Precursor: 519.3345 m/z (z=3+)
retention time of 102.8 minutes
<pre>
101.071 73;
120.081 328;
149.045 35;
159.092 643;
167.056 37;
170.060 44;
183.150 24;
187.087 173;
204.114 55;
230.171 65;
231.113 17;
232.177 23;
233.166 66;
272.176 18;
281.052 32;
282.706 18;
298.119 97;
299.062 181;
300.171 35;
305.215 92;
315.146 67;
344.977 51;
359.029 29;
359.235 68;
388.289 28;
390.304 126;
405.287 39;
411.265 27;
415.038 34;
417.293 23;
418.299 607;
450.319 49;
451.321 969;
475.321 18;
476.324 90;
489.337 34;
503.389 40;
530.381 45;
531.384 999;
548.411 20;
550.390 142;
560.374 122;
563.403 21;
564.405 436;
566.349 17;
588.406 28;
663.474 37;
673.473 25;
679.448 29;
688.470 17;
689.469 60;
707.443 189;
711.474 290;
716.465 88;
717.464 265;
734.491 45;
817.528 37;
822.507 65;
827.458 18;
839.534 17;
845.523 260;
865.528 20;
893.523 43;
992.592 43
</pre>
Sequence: (+304.21)-IIWQFIK(+304.21) - confident, 98%
PTMs: a TMTpro tag on the N-terminus and a TMTpro tag on K7
Molecular formula: C65[13C]14H124N12[15N]4O15
Calculated mass: 1554.9783 Da
Share of listed intensity explained: 71%
Backbone bonds with an ion: 6 of 6
Precursor neutral mass: 1554.982 Da
Residues the ladder does not order: none
Ion assignments:
101.07: Q immonium
120.08: F immonium
159.09: W immonium
272.18: int(IW-CO)
282.71: y2^2+
300.17: int(IW)
305.22: whole tag
315.15: int(WQ)
390.30: a1
418.30: b1
451.32: y1
503.39: a2
531.38: b2
564.41: y2
689.47: a3
711.47: y3
717.46: b3
817.53: a4
822.51: y4-NH3
839.53: y4
845.52: b4
992.59: b5

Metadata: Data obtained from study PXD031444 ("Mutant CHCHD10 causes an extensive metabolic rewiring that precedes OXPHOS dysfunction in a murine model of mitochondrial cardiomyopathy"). The biological material was derived from Mus musculus. Sample conditions: material: heart. The proteins were cleaved with trypsin. The spectra come from Orbitrap Fusion Lumos, and fragmentation was by HCD.